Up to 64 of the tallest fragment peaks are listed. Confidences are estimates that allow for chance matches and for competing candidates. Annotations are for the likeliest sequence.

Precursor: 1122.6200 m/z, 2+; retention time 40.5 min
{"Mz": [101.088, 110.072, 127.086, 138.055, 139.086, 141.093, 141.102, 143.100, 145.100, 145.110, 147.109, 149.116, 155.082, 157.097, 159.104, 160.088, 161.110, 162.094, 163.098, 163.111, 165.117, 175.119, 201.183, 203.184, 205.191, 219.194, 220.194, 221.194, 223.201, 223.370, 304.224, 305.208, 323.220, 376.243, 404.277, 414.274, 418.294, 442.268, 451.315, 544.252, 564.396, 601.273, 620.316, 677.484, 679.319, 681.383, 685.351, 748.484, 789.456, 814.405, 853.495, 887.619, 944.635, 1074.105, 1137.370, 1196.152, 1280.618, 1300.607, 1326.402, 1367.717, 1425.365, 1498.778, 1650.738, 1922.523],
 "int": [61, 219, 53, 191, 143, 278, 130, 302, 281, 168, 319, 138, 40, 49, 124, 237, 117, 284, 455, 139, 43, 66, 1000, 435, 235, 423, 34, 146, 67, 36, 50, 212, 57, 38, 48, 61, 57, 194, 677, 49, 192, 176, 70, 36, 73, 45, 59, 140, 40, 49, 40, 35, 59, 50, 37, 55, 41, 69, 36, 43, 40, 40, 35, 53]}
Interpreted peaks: 451.315: y1 +K[iTRAQ8plex], 564.396: y2 +I, 677.484: y3 +I, 887.619: y5 +PL, 944.635: y6 +G, 442.268: b1 +[iTRAQ8plex]-H, 685.351: b3 +NE, 814.405: b4 +E, 544.252: b7++ +TGD, 601.273: b8++ +N, 1300.607: b9 +V, 679.319: b10++ +G, 414.274: a1, 110.072: Imm-H
ID: [iTRAQ8plex]-HNEETGDNVGPLIIK[iTRAQ8plex]
How sure: almost certain
Modified residues: an iTRAQ 8-plex tag on the N-terminus and an iTRAQ 8-plex tag on K15; Molecular formula: C84[13C]14H162N26[15N]2O31; Precursor error: -5.2 ppm; Intensity explained: 21%; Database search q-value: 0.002; Source protein: CDGSH iron-sulfur domain-containing protein 1 (CISD1, Q9NZ45); Location: 90-104; Precursor neutral mass: 2243.225 Da; Order taken from the database: N2-E3, T5-D7, P11-L12

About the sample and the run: Source organism: Homo sapiens. Sample conditions: material: uterosacral ligament connective tissue. Enzyme: trypsin. Tandem mass spectra were obtained on Q Exactive.